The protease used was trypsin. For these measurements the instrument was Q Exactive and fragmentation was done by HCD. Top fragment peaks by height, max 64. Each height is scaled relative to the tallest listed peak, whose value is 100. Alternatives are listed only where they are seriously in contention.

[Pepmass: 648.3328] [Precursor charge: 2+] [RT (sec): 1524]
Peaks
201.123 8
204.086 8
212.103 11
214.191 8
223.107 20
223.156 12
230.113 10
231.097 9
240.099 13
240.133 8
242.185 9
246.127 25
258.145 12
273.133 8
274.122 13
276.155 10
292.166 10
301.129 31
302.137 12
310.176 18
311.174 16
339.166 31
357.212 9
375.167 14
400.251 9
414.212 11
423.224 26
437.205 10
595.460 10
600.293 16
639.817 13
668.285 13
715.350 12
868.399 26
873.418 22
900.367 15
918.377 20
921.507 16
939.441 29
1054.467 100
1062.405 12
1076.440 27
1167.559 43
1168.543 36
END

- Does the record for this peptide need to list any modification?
  None.

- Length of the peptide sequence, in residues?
  11 amino acid residues.

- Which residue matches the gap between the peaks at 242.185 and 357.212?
  The spacing comes out at 115.027. That corresponds to aspartate (D), residue mass 115.027.

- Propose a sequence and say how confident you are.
    KIDASQTEFEK, 99%

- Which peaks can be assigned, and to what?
  y2 (276.155) | y3 (423.224) | y7 (868.399) | y8 (939.441) | y9 (1054.467) | y10 (1167.559) | b2 (242.185) | b3 (357.212) | b5²⁺ (258.145) | b8 (873.418) | a2 (214.191) | p-NH3²⁺ (639.817)

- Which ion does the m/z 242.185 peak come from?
  m/z 242.185 corresponds to b2, i.e. the first 2 residues (KI), charge 1+.

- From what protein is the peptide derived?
  Protein transport protein Sec31A (SEC31A, O94979), residues 461 to 471.

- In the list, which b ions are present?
  b2, b3, b5 and b8.